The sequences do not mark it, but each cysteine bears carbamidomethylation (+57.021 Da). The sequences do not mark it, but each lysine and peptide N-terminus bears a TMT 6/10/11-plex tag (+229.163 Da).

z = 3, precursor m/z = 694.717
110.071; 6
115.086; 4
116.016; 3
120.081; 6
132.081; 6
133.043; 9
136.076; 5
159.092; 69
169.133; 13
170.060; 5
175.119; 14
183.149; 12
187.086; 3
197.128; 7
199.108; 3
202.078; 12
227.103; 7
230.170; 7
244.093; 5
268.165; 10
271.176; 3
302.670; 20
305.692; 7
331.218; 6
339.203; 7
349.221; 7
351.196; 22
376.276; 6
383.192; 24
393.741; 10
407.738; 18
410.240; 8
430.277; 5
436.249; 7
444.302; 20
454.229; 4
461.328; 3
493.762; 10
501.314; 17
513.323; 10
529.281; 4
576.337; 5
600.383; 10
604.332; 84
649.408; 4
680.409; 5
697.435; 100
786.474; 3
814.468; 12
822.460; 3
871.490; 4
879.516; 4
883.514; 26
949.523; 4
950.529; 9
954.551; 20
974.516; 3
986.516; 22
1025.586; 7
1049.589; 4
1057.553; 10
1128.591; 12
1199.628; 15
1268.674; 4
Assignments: y(1)+ +R 175.119 | y(4)+ +AAI 430.277 | y(5)+ +A 501.314 | y(6)+ +V 600.383 | y(7)+ +P 697.435 | y(7)++ 349.221 | y(8)+ +W 883.514 | y(9)+ +A 954.551 | y(10)+ +A 1025.586 | y(13)+ +GDA 1268.674 | b(1)+ +T 331.218 | b(2)+ +I 444.302 | b(3)+ +C 604.332 | b(5)+ +PL 814.468 | b(6)+ +G 871.490 | b(7)+ +D 986.516 | b(8)+ +A 1057.553 | b(9)+ +A 1128.591 | b(10)+ +A 1199.628 | y(2)-NH3+ 271.176 | y(7)-NH3+ 680.409 | a(3)+ 576.337 | a(5)+ 786.474 | internal PV-CO 169.133 | internal PV 197.128 | internal GDA 244.093 | internal PLG 268.165 | internal PVAA 339.203 | internal PLGD 383.192 | internal PVAAA 410.240 | internal PLGDA 454.229 | imm. C(cam) 133.043 | imm. W 159.092 | cleaved tag 230.170
ID: TICPLGDAAAWPVAAAIR [99%]
Chemical formula: C91[13C]4H153N24[15N]O25S
Calculated mass: 2081.1295 Da
Neutral mass: 2081.129 Da
Termini: one end was not made by the enzyme
Order not fixed by the main ion series: P4-L5, A15-I17

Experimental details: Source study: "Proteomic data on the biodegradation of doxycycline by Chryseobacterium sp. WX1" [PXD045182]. This sample is of Chryseobacterium sp. P567 origin. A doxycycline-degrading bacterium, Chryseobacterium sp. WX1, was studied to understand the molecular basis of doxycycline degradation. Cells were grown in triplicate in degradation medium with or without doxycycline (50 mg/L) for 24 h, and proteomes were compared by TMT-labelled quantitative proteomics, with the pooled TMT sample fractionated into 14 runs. Recorded for this sample: strain: WX1; material: cells; time: 24 h; medium: doxycycline degradation medium. The enzyme used for digestion was trypsin. The measurements used Orbitrap Exploris 480 as the mass spectrometer and HCD for fragmentation.